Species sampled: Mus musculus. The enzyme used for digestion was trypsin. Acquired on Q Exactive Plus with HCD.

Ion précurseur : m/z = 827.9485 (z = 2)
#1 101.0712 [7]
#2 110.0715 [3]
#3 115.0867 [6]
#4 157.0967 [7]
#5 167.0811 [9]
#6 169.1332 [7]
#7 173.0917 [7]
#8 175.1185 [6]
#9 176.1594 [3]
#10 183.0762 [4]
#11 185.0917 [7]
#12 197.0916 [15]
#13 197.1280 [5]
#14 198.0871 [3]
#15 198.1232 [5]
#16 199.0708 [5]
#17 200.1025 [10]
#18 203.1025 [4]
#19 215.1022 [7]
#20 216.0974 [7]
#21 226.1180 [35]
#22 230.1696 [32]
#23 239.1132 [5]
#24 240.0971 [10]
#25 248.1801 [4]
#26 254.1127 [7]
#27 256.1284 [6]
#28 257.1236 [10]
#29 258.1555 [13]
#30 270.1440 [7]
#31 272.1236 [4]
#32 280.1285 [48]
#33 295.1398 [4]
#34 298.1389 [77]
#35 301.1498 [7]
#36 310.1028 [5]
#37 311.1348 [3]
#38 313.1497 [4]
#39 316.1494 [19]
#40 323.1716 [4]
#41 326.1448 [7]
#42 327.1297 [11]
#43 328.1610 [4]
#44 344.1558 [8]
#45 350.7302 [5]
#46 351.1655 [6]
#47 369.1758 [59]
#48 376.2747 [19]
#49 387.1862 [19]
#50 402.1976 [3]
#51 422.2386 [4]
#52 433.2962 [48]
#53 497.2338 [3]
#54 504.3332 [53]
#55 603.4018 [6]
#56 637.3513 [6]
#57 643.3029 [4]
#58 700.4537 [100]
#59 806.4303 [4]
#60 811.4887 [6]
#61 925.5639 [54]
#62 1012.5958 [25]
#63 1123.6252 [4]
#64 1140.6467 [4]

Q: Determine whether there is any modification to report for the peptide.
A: Yes. Present: acetylation on the N-terminus and a TMT 6/10/11-plex tag on K14.

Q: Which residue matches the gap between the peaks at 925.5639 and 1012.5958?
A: The residue mass of serine (S) is 87.0320, which matches the gap of 87.0319.

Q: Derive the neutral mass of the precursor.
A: 1653.882 Da. Working: subtract the proton mass 1.00728 from the m/z, then multiply by 2.

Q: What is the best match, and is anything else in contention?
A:
  [Acetyl]-ATTAQQSPQPVAGK[TMT6plex]: 0.99

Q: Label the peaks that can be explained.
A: 101.0712 [immonium Q]; 157.0967 [internal SP-CO]; 167.0811 [internal SP-H2O]; 169.1332 [internal PV-CO]; 173.0917 [internal TA]; 185.0917 [internal SP]; 197.0916 [b2-H2O]; 197.1280 [internal PV]; 198.0871 [internal QS-H2O]; 198.1232 [internal PQ-CO]; 200.1025 [internal AQ]; 203.1025 [internal TT]; 215.1022 [b2]; 216.0974 [internal QS]; 226.1180 [internal PQ]; 230.1696 [whole tag]; 257.1236 [internal QQ]; 295.1398 [internal QSP-H2O]; 298.1389 [b3-H2O]; 301.1498 [internal TAQ]; 313.1497 [internal QSP]; 316.1494 [b3]; 323.1716 [internal PQP]; 326.1448 [internal QQS-H2O]; 328.1610 [internal AQQ]; 344.1558 [internal QQS]; 369.1758 [b4-H2O]; 376.2747 [y1]; 387.1862 [b4]; 402.1976 [internal TTAQ]; 422.2386 [internal PQPV]; 433.2962 [y2]; 497.2338 [b5-H2O]; 504.3332 [y3]; 603.4018 [y4]; 643.3029 [b6]; 700.4537 [y5]; 811.4887 [y6-NH3]; 925.5639 [y7]; 1012.5958 [y8]; 1123.6252 [y9-NH3]; 1140.6467 [y9]